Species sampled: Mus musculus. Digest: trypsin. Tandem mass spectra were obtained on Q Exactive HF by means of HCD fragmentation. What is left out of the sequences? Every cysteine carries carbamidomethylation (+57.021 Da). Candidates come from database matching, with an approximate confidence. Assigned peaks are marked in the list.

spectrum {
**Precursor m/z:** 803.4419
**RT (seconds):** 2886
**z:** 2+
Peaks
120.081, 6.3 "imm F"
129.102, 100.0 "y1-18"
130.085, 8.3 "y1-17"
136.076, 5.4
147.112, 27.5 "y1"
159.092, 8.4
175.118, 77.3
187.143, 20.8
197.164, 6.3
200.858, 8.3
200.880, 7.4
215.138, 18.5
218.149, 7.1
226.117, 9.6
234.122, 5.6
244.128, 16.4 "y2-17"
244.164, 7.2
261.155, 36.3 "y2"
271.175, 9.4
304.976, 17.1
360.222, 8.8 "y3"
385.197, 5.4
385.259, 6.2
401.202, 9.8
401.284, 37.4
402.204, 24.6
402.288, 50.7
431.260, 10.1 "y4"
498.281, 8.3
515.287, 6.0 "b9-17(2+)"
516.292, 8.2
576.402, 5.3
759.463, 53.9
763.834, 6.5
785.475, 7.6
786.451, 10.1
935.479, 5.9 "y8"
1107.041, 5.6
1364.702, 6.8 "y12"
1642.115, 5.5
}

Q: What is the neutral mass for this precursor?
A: 1604.869 Da, which is the difference m/z − 1.00728 multiplied by 2.

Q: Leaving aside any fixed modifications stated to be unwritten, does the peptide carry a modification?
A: Nope.

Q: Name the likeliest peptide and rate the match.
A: KIATEKDFLEAVNK
Conf.: almost certain, 99%

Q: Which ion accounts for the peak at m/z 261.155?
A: The ion observed at m/z 261.155 is y2. It represents the last 2 residues (NK), charge 1+.